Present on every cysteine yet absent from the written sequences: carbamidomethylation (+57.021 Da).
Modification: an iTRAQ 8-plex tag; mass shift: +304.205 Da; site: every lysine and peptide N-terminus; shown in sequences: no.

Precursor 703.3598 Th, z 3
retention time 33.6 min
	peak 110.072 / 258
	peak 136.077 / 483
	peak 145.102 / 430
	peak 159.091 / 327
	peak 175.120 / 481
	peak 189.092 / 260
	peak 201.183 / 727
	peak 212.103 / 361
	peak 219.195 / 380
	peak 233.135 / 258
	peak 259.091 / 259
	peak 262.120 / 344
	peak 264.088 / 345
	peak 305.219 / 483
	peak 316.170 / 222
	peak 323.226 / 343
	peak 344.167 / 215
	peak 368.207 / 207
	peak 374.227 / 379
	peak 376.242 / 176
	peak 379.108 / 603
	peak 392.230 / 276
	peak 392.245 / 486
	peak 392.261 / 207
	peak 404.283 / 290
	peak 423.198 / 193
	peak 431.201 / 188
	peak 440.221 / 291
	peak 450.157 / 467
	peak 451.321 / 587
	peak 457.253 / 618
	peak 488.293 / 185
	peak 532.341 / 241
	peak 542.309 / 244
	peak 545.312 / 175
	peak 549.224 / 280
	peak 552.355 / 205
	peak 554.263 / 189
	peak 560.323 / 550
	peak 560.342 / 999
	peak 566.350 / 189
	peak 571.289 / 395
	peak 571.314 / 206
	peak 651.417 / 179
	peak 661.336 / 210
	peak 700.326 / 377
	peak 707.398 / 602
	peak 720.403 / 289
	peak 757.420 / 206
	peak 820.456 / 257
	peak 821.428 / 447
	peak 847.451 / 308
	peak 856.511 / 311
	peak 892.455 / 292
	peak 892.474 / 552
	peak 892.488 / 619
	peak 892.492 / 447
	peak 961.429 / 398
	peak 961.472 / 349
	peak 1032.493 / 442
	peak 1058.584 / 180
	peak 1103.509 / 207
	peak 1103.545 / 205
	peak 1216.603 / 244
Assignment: SPAFNALAANFENPNAR
Probability: 99%
Other candidates: none close
Modifications: only the fixed ones; Theoretical neutral mass: 2107.0754 Da; Error: -8.4 ppm; Protein: HP domain-containing protein (Ahy_A04g020442, A0A445DHP5); Protein positions: 783-799; Precursor neutral mass: 2107.058 Da
Fragment ions:
175.120,y1
392.245,b1
440.221,y4-NH3
457.253,y4
532.341,a3
554.263,y5-NH3
560.342,b3
571.289,y5
700.326,y6
707.398,b4
892.488,b6
1032.493,y9
1058.584,b8-H2O
1103.509,y10
1216.603,y11

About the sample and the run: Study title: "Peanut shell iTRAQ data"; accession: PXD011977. Organism: Arachis hypogaea. Sample details: run type: fraction series; material: shell; extract: high-pH reversed-phase peptide fraction; itraq channels: mixed treatment conditions. Protease: trypsin. Which instrument? TripleTOF 5600.